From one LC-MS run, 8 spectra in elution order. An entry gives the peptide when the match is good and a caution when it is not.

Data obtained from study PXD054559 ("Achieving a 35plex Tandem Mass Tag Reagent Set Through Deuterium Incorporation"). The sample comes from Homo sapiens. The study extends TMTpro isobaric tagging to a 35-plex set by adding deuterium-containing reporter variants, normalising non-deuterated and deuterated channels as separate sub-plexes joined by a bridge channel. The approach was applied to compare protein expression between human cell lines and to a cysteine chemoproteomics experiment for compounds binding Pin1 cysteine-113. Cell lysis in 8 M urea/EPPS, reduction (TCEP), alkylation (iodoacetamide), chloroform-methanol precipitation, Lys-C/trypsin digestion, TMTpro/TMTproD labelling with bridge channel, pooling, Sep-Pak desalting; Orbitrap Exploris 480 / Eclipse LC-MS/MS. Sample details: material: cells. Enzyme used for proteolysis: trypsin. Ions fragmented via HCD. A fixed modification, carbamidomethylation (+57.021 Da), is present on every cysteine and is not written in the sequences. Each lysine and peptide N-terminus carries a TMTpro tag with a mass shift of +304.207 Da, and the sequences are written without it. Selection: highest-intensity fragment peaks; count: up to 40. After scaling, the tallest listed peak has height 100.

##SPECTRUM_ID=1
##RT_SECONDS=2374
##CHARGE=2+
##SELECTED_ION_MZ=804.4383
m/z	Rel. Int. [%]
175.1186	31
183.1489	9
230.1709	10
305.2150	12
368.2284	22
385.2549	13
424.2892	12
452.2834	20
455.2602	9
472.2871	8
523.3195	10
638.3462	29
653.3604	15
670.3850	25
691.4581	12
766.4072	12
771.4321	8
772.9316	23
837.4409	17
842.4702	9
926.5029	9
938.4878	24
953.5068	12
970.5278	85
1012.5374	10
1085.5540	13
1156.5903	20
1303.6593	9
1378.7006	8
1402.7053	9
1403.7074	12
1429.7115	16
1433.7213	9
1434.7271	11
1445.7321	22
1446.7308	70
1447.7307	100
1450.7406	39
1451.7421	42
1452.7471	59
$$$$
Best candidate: FADQATPTSPIR
Estimated probability: 99%
Elemental formula: C65[13C]7H115N17[15N]2O22; Calculated mass: 1606.8640 Da; Organism: Homo sapiens
Assignments:
  175.1186 y1 +R
  385.2549 y3 +PI
  472.2871 y4 +S
  670.3850 y6 +PT
  771.4321 y7 +T
  842.4702 y8 +A
  970.5278 y9 +Q
  1085.5540 y10 +D
  1156.5903 y11 +A
  452.2834 b1 +F
  523.3195 b2 +A
  638.3462 b3 +D
  766.4072 b4 +Q
  837.4409 b5 +A
  938.4878 b6 +T
  368.2284 y3-NH3
  455.2602 y4-NH3
  653.3604 y6-NH3
  953.5068 y9-NH3
  424.2892 a1
  305.2150 whole tag

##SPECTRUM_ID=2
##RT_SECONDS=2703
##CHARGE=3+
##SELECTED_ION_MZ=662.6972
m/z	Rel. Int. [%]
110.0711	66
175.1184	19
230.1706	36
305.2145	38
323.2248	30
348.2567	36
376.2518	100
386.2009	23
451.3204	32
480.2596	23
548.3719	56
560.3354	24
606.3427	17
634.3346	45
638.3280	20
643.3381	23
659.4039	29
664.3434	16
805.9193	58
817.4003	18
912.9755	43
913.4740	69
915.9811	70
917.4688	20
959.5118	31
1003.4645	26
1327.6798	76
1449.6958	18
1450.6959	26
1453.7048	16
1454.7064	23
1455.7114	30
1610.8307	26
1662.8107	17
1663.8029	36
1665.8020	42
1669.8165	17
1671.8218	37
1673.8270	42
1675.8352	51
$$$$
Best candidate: APSVPAAEPEYPK, carrying a sodium ion in place of a proton (+21.982 Da) at an undetermined site
Estimated probability: 90%
Organism: Homo sapiens
Assignments:
  451.3204 y1 +K
  548.3719 y2 +P
  959.5118 y5 +PE[Cation:Na]Y
  480.2596 y5^2+
  1327.6798 y9
  664.3434 y9^2+
  1610.8307 y12 +PSV
  805.9193 y12^2+
  376.2518 b1 +A
  560.3354 b3 +PS
  659.4039 b4 +V
  348.2567 a1
  305.2145 whole tag

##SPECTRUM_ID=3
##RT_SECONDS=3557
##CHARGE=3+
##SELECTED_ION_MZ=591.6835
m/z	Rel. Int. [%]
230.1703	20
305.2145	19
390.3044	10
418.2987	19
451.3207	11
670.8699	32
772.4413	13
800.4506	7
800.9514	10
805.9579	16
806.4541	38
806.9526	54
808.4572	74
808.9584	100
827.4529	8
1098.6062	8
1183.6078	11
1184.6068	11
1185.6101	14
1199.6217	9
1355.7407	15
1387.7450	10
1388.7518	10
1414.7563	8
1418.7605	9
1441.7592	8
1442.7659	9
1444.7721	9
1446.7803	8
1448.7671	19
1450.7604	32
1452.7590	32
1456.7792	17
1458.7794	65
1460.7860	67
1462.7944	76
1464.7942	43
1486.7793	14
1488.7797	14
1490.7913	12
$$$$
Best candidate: not identified

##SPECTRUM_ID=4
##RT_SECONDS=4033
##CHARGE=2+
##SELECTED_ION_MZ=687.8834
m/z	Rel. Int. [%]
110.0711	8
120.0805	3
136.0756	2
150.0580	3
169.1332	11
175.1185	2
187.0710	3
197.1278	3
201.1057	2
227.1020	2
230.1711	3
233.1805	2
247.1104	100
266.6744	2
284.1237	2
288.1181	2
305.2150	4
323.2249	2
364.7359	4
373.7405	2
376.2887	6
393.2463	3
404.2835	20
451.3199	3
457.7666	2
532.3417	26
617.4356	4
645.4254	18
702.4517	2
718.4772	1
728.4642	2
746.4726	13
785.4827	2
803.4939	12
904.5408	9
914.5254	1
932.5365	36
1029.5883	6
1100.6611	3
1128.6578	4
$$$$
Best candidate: VQLTGEPVPM
Estimated probability: 99%
Elemental formula: C55[13C]7H104N12[15N]2O18S; Calculated mass: 1373.7549 Da; Organism: Homo sapiens
Assignments:
  150.0580 y1 +M
  247.1104 y2 +P
  404.2835 b1 +V
  532.3417 b2 +Q
  645.4254 b3 +L
  746.4726 b4 +T
  803.4939 b5 +G
  932.5365 b6 +E
  1029.5883 b7 +P
  1128.6578 b8 +V
  728.4642 b4-H2O
  785.4827 b5-H2O
  914.5254 b6-H2O
  376.2887 a1
  617.4356 a3
  718.4772 a4
  904.5408 a6
  1100.6611 a8
  169.1332 internal-PV-CO
  187.0710 internal-GE
  197.1278 internal-PV
  227.1020 internal-EP
  284.1237 internal-GEP
  288.1181 internal-TGE
  305.2150 whole tag

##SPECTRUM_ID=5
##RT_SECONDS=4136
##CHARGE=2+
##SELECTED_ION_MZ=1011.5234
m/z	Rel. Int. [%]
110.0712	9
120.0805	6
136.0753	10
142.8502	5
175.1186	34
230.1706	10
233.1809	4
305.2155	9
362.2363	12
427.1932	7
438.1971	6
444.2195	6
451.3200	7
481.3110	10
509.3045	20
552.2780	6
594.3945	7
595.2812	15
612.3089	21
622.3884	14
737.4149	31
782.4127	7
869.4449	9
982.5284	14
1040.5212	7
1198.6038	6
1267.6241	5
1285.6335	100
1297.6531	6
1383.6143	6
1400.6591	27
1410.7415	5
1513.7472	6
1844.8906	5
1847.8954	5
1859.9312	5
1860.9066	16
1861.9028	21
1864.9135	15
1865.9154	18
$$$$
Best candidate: GFLN[Deamidated]SSELSGLPAGPDR
Estimated probability: 99%
Elemental formula: C82[13C]7H141N21[15N]2O30; Calculated mass: 2021.0390 Da; Organism: Homo sapiens
Assignments:
  175.1186 y1 +R
  444.2195 y4 +GPD
  612.3089 y6 +PA
  782.4127 y8 +GL
  869.4449 y9 +S
  982.5284 y10 +L
  1198.6038 y12 +SE
  1285.6335 y13 +S
  1400.6591 y14 +N[Deamidated]
  1513.7472 y15 +L
  362.2363 b1 +G
  509.3045 b2 +F
  622.3884 b3 +L
  737.4149 b4 +N[Deamidated]
  1040.5212 b7 +SSE
  1297.6531 b10 +LSG
  1410.7415 b11 +L
  427.1932 y4-NH3
  595.2812 y6-NH3
  1267.6241 y13-H2O
  481.3110 a2
  594.3945 a3
  438.1971 internal-PAGPD
  120.0805 imm F
  305.2155 whole tag

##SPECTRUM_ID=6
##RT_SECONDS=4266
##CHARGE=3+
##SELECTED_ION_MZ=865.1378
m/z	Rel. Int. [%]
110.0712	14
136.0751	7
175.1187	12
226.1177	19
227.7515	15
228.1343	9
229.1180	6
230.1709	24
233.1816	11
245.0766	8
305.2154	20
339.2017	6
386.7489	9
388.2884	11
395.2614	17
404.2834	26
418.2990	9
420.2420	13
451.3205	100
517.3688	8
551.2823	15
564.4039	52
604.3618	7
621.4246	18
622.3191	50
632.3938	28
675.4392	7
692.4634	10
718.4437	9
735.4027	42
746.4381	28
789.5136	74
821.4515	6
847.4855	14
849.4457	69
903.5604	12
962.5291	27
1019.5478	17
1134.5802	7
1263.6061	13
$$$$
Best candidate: DMALNIGN[Deamidated]EIDAQNPQIK
Estimated probability: 50%
Close rivals: DMALNIGNEIDAQNPQIK as its M+1 isotope (prob. 40%)
A deamidated peptide is hard to tell from a heavier isotope of the unmodified one.
Organism: Homo sapiens
Assignments, assuming the first:
  451.3205 y1 +K
  564.4039 y2 +I
  692.4634 y3 +Q
  789.5136 y4 +P
  395.2614 y4^2+
  903.5604 y5 +N
  420.2420 b1 +D
  551.2823 b2 +M
  622.3191 b3 +A
  735.4027 b4 +L
  849.4457 b5 +N
  962.5291 b6 +I
  1019.5478 b7 +G
  1134.5802 b8 +N[Deamidated]
  675.4392 y3-NH3
  386.7489 y4-NH3^2+
  821.4515 a5
  226.1177 internal-PQ
  228.1343 internal-LN
  229.1180 internal-ID
  245.0766 internal-N[Deamidated]E
  339.2017 internal-PQI
  305.2154 whole tag

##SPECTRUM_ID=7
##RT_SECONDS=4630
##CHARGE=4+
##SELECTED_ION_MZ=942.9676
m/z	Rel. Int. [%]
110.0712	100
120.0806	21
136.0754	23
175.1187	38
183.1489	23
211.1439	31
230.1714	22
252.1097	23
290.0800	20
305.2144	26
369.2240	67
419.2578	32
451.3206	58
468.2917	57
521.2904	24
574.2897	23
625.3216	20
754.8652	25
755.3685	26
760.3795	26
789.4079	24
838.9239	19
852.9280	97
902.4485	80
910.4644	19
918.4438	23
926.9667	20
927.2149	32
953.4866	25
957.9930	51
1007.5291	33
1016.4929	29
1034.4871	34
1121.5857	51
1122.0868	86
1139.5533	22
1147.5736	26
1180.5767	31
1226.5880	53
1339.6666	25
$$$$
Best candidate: DADSTEFRPNAPVPLVIDM[Oxidation]PEHNPGNLGGTMR as its M+1 isotope
Estimated probability: 85%
Elemental formula: C155[13C]7H256N44[15N]2O53S2; Calculated mass: 3766.8368 Da; Organism: Homo sapiens
Assignments:
  175.1187 y1 +R
  902.4485 y9
  1016.4929 y10 +N
  1226.5880 b8
  754.8652 b11^2+ +PNA
  852.9280 b13^2+ +PV
  957.9930 b15^2+ +PL
  1007.5291 b16^2+ +V
  1121.5857 b18^2+ +ID
  183.1489 internal-PL-CO
  211.1439 internal-PL
  252.1097 internal-HN
  110.0712 imm H
  120.0806 imm F
  305.2144 whole tag
  755.3685 b11^2+ M+1
  1122.0868 b18^2+ M+1

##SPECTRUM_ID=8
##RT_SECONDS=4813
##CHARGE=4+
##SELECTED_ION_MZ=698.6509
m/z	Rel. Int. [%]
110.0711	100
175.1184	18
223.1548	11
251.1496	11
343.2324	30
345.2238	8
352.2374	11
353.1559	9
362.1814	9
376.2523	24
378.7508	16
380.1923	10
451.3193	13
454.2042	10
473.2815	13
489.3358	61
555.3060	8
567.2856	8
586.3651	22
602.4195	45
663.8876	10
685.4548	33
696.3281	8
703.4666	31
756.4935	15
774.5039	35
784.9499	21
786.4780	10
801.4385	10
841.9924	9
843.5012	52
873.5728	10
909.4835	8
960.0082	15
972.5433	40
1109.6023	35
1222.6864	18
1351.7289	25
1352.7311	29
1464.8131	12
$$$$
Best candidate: ALLTAVTSQHIEIHEGTVLQAVR as its M+1 isotope
Estimated probability: 99%
Elemental formula: C117[13C]7H209N33[15N]2O37; Calculated mass: 2789.5724 Da; Organism: Homo sapiens
Assignments:
  175.1184 y1 +R
  345.2238 y3 +AV
  473.2815 y4 +Q
  586.3651 y5 +L
  786.4780 y7 +TV
  843.5012 y8 +G
  972.5433 y9 +E
  1109.6023 y10 +H
  555.3060 y10^2+
  1222.6864 y11 +I
  1351.7289 y12 +E
  1464.8131 y13 +I
  801.4385 y14^2+ +H
  376.2523 b1 +A
  489.3358 b2 +L
  602.4195 b3 +L
  703.4666 b4 +T
  774.5039 b5 +A
  873.5728 b6 +V
  663.8876 b10^2+
  784.9499 b12^2+ +IE
  685.4548 b4-H2O
  756.4935 b5-H2O
  223.1548 internal-HI-CO
  251.1496 internal-HI
  353.1559 internal-SQH
  362.1814 internal-HIE-H2O
  380.1923 internal-HIE
  454.2042 internal-TSQH
  110.0711 imm H
  1352.7311 y12 M+1